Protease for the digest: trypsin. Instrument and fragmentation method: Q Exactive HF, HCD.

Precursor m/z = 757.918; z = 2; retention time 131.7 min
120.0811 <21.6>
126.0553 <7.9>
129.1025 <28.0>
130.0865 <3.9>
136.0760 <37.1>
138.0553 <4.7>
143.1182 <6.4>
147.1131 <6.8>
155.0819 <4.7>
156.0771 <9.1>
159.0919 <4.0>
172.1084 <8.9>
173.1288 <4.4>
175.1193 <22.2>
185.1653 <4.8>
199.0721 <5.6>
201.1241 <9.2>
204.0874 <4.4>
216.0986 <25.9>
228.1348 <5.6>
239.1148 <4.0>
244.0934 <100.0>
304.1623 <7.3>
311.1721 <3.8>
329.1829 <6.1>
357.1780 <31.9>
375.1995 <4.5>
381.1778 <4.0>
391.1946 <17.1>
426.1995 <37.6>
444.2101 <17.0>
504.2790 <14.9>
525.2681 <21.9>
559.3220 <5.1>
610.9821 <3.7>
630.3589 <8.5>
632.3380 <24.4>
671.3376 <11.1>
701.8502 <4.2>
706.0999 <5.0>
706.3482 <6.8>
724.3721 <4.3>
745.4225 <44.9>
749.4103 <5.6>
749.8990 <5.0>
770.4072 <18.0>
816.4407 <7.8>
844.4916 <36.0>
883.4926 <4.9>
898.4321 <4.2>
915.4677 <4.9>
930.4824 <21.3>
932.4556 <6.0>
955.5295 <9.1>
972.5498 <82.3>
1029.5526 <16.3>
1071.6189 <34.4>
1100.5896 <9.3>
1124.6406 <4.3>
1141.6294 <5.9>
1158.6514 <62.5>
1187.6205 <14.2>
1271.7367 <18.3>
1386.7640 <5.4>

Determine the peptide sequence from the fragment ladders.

For precursor m/z 757.918 and charge 2+: neutral mass 1513.821 Da.

Start at 19.018 (water plus a proton) and follow the y series from the C-terminus:
y1 175.1193: +156.1015 = R
y2 304.1623: +129.0430 = E
y3 391.1946: +87.0323 = S
y4 504.2790: +113.0844 = L/I
y5 632.3380: +128.0590 = Q
y6 745.4225: +113.0845 = L/I
y7 844.4916: +99.0691 = V
y8 972.5498: +128.0582 = Q
y9 1071.6189: +99.0691 = V
y10 1158.6514: +87.0325 = S
y11 1271.7367: +113.0853 = L/I
y12 1386.7640: +115.0273 = D
Final y -> MH+: 128.06 = A with the terminal +57.02

Here is the b series, read from the N-terminus and starting from a proton (1.007):
b2 244.0934: +243.0861 = possibly D + Q, or E + N, or G + W
b3 357.1780: +113.0846 = L/I
b4 444.2101: +87.0321 = S
b6 671.3376: +227.1275 = possibly A + R, or L/I + N, or Q + V
b7 770.4072: +99.0696 = V
b8 883.4926: +113.0854 = L/I
b10 1124.6406: +241.1480 = possibly L/I + Q
Interval from the last b ion to the full peptide (MH+ less H2O): 372.18 = maybe W + W

Match = [+57.0215]-ADLSVQVIQLSER, mass (calc.) = 1513.810 Da. Caveat: nothing in these steps tells L from I.

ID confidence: strong, 90%
Assigned peaks:
| m/z | ion |
|---|---|
| 173.1288 | internal-LS-CO |
| 175.1193 | y1 |
| 201.1241 | internal-LS |
| 216.0986 | a2 |
| 228.1348 | internal-VQ |
| 244.0934 | b2 |
| 304.1623 | y2 |
| 329.1829 | a3 |
| 357.1780 | b3 |
| 391.1946 | y3 |
| 426.1995 | b4-H2O |
| 444.2101 | b4 |
| 504.2790 | y4 |
| 525.2681 | b5-H2O |
| 632.3380 | y5 |
| 671.3376 | b6 |
| 745.4225 | y6 |
| 770.4072 | b7 |
| 844.4916 | y7 |
| 883.4926 | b8 |
| 955.5295 | y8-NH3 |
| 972.5498 | y8 |
| 1071.6189 | y9 |
| 1124.6406 | b10 |
| 1141.6294 | y10-NH3 |
| 1158.6514 | y10 |
| 1271.7367 | y11 |
| 1386.7640 | y12 |